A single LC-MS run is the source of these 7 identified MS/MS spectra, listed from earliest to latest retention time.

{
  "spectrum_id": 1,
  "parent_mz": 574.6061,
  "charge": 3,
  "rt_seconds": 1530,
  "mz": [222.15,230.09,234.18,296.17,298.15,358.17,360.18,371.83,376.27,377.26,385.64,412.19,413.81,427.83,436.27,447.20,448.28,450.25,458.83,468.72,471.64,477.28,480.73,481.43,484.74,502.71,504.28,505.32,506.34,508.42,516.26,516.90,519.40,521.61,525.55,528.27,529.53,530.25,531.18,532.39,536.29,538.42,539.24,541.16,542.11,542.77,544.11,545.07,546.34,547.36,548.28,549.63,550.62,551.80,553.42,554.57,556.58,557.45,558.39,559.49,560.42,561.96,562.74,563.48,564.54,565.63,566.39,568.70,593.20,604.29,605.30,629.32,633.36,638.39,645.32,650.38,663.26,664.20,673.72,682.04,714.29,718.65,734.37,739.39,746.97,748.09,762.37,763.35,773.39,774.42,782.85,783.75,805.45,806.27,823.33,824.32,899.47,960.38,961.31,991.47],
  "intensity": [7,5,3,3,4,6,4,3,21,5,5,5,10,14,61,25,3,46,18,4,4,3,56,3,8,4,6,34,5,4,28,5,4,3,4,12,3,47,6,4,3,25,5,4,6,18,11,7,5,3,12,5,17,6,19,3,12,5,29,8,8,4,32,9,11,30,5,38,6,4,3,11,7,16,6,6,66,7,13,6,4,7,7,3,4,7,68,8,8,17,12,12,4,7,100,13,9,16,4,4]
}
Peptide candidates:
1) [TMT6plex]-QFAWHC[Carbamidomethyl]SESGQR, probability 0.99
Modified residues: a TMT 6/10/11-plex tag on the N-terminus and carbamidomethylation on C6; Monoisotopic mass: 1720.7943 Da; Error: +1.3 ppm; Protein: WD repeat and FYVE domain-containing protein 2 (WDFY2, Q96P53); Organism: Homo sapiens
Fragment annotation:
  360.18 y3 +GQR
  447.20 y4 +S
  663.26 y6 +SE
  823.33 y7 +C[Carbamidomethyl]
  412.19 y7^2
  960.38 y8 +H
  480.73 y8^2
  358.17 b1 +[TMT6plex]-Q
  505.32 b2 +F
  762.37 b4 +AW
  899.47 b5 +H
  450.25 b5^2
  530.25 b6^2 +C[Carbamidomethyl]
  638.39 b8^2 +SE
  774.42 b11^2 +SGQ
  558.39 b3-18
  629.32 b8-18^2
  477.28 a2
  548.28 a3
  568.70 precursor-18^3
  448.28 y4 M+1
  506.34 b2 M+1
  559.49 b3-18 M+1
  664.20 y6 M+1
  763.35 b4 M+1
  824.32 y7 M+1
  961.31 y8 M+1

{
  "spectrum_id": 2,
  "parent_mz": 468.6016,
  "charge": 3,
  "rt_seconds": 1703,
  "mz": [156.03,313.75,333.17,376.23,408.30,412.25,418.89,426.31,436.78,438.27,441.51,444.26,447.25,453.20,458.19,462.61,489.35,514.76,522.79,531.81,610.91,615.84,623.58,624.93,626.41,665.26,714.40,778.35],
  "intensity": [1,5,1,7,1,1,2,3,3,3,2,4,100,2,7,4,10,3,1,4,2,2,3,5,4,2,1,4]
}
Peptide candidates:
1) [TMT6plex]-M[Oxidation]C[Carbamidomethyl]QLHLK[TMT6plex], probability 0.99
Modified residues: a TMT 6/10/11-plex tag on the N-terminus, oxidation on M1, carbamidomethylation on C2 and a TMT 6/10/11-plex tag on K7; Monoisotopic mass: 1402.7831 Da; Error: -0.1 ppm; Protein: Transcription factor 12 (TCF12, Q99081); Organism: Homo sapiens
Fragment annotation:
  376.23 y1 +K[TMT6plex]
  489.35 y2 +L
  626.41 y3 +H
  313.75 y3^2
  665.26 b3 +[TMT6plex]-M[Oxidation]C[Carbamidomethyl]Q
  778.35 b4 +L
  458.19 b5^2 +H
  462.61 precursor-18^3

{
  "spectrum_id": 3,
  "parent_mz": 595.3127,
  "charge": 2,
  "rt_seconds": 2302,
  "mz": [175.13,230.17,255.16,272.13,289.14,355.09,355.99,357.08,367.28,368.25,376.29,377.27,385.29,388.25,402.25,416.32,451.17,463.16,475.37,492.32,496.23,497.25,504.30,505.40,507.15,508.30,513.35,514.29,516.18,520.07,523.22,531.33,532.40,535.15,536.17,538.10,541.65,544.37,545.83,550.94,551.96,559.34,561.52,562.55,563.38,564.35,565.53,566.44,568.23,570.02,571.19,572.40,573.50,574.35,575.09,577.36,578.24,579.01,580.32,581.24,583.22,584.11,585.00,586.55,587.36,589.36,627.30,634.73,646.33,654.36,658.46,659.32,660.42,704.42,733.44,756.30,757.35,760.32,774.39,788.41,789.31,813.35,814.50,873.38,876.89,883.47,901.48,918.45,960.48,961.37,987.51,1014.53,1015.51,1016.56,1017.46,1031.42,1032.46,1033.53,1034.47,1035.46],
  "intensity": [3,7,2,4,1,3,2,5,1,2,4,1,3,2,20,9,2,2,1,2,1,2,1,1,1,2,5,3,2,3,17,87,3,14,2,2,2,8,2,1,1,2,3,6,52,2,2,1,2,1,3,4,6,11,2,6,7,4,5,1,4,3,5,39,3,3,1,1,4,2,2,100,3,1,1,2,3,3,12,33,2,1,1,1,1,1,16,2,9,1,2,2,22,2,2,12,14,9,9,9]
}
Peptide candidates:
1) [TMT6plex]-WQDELNR, probability 0.99
Modified residues: a TMT 6/10/11-plex tag on the N-terminus; Monoisotopic mass: 1188.6090 Da; Error: +1.5 ppm; Protein: Histone-lysine N-methyltransferase SUV39H2 (SUV39H2, Q9H5I1); Organism: Homo sapiens
Fragment annotation:
  175.13 y1 +R
  402.25 y3 +LN
  531.33 y4 +E
  646.33 y5 +D
  774.39 y6 +Q
  416.32 b1 +[TMT6plex]-W
  544.37 b2 +Q
  659.32 b3 +D
  788.41 b4 +E
  901.48 b5 +L
  1015.51 b6 +N
  272.13 y2-17
  385.29 y3-17
  513.35 y4-18
  757.35 y6-17
  388.25 a1
  586.55 precursor-18^2
  532.40 y4 M+1
  660.42 b3 M+1
  789.31 b4 M+1
  1016.56 b6 M+1

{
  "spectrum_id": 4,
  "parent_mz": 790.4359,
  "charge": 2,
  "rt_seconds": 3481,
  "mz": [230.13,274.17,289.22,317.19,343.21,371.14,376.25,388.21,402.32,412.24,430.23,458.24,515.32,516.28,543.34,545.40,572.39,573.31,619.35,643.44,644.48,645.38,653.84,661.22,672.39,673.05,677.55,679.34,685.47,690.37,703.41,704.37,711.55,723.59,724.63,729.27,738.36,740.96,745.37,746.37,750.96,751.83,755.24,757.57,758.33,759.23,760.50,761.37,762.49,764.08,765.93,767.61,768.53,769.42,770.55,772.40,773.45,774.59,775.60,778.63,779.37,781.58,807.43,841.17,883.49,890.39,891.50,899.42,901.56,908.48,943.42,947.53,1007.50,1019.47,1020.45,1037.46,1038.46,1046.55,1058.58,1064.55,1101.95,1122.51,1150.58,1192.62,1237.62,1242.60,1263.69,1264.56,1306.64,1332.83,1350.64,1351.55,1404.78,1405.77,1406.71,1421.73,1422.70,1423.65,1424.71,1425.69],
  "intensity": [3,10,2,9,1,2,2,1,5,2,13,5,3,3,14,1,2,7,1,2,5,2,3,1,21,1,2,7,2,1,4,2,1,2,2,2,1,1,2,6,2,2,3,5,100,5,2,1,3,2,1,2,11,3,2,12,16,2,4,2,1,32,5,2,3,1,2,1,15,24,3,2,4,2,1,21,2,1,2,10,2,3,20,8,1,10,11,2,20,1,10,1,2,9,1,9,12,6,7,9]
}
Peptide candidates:
1) [TMT6plex]-SLLETQYQNVR, probability 0.99
Modified residues: a TMT 6/10/11-plex tag on the N-terminus; Monoisotopic mass: 1578.8569 Da; Error: +0.2 ppm; Protein: N-alpha-acetyltransferase 80 (NAA80, Q93015); Organism: Homo sapiens
Fragment annotation:
  274.17 y2 +VR
  516.28 y4 +QN
  679.34 y5 +Y
  807.43 y6 +Q
  908.48 y7 +T
  1037.46 y8 +E
  1150.58 y9 +L
  1263.69 y10 +L
  317.19 b1 +[TMT6plex]-S
  430.23 b2 +L
  543.34 b3 +L
  672.39 b4 +E
  773.45 b5 +T
  901.56 b6 +Q
  1064.55 b7 +Y
  1192.62 b8 +Q
  1306.64 b9 +N
  1405.77 b10 +V
  371.14 y3-17
  883.49 b6-18
  402.32 a2
  515.32 a3
  644.48 a4
  781.58 precursor-18^2
  774.59 b5 M+1
  1038.46 y8 M+1
  1264.56 y10 M+1
  1406.71 b10 M+1

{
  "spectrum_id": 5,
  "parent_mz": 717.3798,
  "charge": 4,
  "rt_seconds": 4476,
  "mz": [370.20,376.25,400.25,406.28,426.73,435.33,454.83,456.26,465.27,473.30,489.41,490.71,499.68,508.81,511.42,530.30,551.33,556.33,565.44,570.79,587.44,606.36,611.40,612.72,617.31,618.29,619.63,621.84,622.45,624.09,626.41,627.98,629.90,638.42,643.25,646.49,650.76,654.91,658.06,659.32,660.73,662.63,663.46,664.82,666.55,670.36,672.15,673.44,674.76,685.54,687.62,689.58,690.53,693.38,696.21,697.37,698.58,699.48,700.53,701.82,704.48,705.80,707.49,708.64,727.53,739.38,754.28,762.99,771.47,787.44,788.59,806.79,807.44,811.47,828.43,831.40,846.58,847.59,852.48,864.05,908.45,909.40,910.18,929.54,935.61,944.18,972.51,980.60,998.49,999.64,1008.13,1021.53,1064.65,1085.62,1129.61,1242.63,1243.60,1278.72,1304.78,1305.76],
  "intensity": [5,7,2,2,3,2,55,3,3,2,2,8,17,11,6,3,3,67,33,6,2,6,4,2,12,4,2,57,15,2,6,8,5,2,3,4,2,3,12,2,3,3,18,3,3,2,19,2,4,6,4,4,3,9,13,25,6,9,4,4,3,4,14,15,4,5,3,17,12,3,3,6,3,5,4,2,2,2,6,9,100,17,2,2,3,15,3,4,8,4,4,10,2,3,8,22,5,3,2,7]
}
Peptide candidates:
1) [TMT6plex]-HMLQLQC[Carbamidomethyl]NAQAMTTIQHTGPK[TMT6plex], probability 0.99
Modified residues: a TMT 6/10/11-plex tag on the N-terminus, carbamidomethylation on C7 and a TMT 6/10/11-plex tag on K21; Monoisotopic mass: 2865.4818 Da; Error: +2.9 ppm; Protein: Protein-lysine N-methyltransferase SMYD4 (SMYD4, Q8IYR2); Organism: Homo sapiens
Fragment annotation:
  376.25 y1 +K[TMT6plex]
  473.30 y2 +P
  530.30 y3 +G
  556.33 y8^2
  672.15 y10^2 +MT
  707.49 y11^2 +A
  771.47 y12^2 +Q
  864.05 y14^2 +NA
  944.18 y15^2 +C[Carbamidomethyl]
  611.40 b3 +[TMT6plex]-HML
  739.38 b4 +Q
  852.48 b5 +L
  980.60 b6 +Q
  490.71 b6^2
  762.99 b11^2
  663.46 b9^2 or y10-17^2

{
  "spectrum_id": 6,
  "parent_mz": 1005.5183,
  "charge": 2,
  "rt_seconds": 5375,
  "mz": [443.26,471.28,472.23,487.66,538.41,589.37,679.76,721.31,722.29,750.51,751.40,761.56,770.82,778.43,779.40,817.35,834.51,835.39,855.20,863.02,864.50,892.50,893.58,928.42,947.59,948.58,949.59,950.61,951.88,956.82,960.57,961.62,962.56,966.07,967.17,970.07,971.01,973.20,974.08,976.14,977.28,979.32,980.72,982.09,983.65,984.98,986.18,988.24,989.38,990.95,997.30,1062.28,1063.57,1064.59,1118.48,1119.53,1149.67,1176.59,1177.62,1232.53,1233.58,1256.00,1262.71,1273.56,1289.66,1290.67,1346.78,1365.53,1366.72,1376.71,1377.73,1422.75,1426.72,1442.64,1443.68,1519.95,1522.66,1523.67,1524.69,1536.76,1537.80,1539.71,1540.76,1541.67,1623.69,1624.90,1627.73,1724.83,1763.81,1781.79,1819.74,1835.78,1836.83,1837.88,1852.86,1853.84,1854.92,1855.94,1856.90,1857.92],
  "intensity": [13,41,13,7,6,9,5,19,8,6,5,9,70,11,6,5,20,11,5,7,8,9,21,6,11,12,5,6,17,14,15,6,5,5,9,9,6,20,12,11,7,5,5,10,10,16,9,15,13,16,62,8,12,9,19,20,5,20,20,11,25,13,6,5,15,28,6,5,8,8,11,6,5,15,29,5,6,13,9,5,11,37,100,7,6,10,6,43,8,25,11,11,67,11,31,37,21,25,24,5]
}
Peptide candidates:
1) [TMT6plex]-GPSPPLNGNILSC[Carbamidomethyl]SPDR, probability 0.99
Modified residues: a TMT 6/10/11-plex tag on the N-terminus and carbamidomethylation on C13; Monoisotopic mass: 2009.0203 Da; Error: +0.9 ppm; Protein: Microtubule-associated protein 1A (MAP1A, P78559); Organism: Homo sapiens
Fragment annotation:
  721.31 y6
  947.59 y8 +IL
  1118.48 y10 +GN
  1232.53 y11 +N
  1442.64 y13 +PL
  1539.71 y14 +P
  770.82 y14^2
  471.28 b3 +[TMT6plex]-GPS
  778.43 b6 +PPL
  892.50 b7 +N
  1063.57 b9 +GN
  1176.59 b10 +I
  1289.66 b11 +L
  1376.71 b12 +S
  1536.76 b13 +C[Carbamidomethyl]
  1623.69 b14 +S
  1835.78 b16 +PD
  817.35 y7-17
  1522.66 y14-17
  443.26 a3
  750.51 a6
  864.50 a7
  997.30 precursor-17^2
  472.23 b3 M+1
  722.29 y6 M+1
  779.40 b6 M+1
  1064.59 b9 M+1

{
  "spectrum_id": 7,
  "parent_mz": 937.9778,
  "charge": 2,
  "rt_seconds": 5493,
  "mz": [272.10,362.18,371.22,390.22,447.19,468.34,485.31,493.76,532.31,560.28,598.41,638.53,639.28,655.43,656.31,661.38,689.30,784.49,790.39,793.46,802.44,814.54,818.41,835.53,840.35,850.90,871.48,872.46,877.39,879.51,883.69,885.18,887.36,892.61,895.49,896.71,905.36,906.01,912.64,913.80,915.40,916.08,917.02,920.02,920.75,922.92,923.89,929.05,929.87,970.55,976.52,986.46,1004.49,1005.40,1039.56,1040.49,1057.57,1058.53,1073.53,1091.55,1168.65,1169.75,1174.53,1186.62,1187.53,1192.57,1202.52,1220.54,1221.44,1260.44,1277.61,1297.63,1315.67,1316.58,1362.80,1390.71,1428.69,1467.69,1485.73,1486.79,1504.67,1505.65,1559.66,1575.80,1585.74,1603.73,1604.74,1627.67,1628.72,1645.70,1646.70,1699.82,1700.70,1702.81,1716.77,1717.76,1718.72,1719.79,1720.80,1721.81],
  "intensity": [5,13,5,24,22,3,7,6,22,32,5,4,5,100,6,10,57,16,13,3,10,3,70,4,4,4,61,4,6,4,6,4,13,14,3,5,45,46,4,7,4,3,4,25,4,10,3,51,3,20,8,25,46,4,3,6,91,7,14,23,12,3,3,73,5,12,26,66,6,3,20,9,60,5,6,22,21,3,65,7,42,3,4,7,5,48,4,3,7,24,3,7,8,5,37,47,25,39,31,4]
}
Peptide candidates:
1) [TMT6plex]-C[Carbamidomethyl]GLEESVSEGLNVPR, probability 0.99
Modified residues: a TMT 6/10/11-plex tag on the N-terminus and carbamidomethylation on C1; Monoisotopic mass: 1873.9407 Da; Error: +0.2 ppm; Protein: Protein phosphatase 1 regulatory subunit 35 (PPP1R35, Q8TAP8); Organism: Homo sapiens
Fragment annotation:
  272.10 y2 +PR
  371.22 y3 +V
  485.31 y4 +N
  598.41 y5 +L
  655.43 y6 +G
  784.49 y7 +E
  871.48 y8 +S
  970.55 y9 +V
  1057.57 y10 +S
  1186.62 y11 +E
  1315.67 y12 +E
  1428.69 y13 +L
  1485.73 y14 +G
  390.22 b1 +[TMT6plex]-C[Carbamidomethyl]
  447.19 b2 +G
  560.28 b3 +L
  689.30 b4 +E
  818.41 b5 +E
  905.36 b6 +S
  1004.49 b7 +V
  1091.55 b8 +S
  1220.54 b9 +E
  1277.61 b10 +G
  1390.71 b11 +L
  1504.67 b12 +N
  1603.73 b13 +V
  468.34 y4-17
  1039.56 y10-18
  1040.49 y10-17
  1168.65 y11-18
  1297.63 y12-18
  1467.69 y14-18
  887.36 b6-18
  986.46 b7-18
  1073.53 b8-18
  1202.52 b9-18
  1585.74 b13-18
  362.18 a1
  532.31 a3
  661.38 a4
  790.39 a5
  877.39 a6
  976.52 a7
  1192.57 a9
  1575.80 a13
  929.05 precursor-18^2
  656.31 y6 M+1
  872.46 y8 M+1
  1005.40 b7 M+1
  1058.53 y10 M+1
  1169.75 y11-18 M+1
  1187.53 y11 M+1
  1221.44 b9 M+1
  1316.58 y12 M+1
  1505.65 b12 M+1
  1604.74 b13 M+1

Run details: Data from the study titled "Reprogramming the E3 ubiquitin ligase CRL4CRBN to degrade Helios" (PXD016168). In terms of species, the sample is from Homo sapiens. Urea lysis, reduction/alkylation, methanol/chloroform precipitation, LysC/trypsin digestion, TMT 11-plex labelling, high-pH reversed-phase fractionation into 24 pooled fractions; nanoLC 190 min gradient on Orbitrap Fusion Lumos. Sample details: run type: fraction series; strain: Jurkat; material: cells; health: T-cell acute lymphoblastic leukemia cell line; time: 4 hours; tmt channels: vehicle (DMSO) x3, ALV1 1 µM, ALV2 1 µM; fraction: 3. Proteins were digested with trypsin. How were the spectra acquired? On Orbitrap Fusion Lumos, using CID. MS2 resolution: low (0.5 m/z tolerance).